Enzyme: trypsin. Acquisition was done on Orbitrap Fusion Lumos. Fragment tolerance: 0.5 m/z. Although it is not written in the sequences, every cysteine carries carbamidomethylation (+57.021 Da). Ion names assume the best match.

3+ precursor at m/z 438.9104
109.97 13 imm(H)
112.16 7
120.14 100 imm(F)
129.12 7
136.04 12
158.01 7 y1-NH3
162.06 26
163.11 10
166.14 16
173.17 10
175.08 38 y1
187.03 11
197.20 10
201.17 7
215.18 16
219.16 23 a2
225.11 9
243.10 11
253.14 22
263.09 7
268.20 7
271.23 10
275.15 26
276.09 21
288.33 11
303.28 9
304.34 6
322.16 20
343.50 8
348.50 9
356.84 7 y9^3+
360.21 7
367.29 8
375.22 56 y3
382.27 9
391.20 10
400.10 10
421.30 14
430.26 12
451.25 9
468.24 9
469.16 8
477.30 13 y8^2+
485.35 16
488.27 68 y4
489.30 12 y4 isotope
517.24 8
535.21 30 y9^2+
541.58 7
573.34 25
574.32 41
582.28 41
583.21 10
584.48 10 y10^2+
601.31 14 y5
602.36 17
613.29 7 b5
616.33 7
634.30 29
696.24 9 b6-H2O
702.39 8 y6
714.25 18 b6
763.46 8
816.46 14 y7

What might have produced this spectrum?
#1 FVDHNTLISLR (prob. 99%)

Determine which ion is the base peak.
The signal at m/z 120.14 corresponds to imm(F), namely the immonium ion of phenylalanine.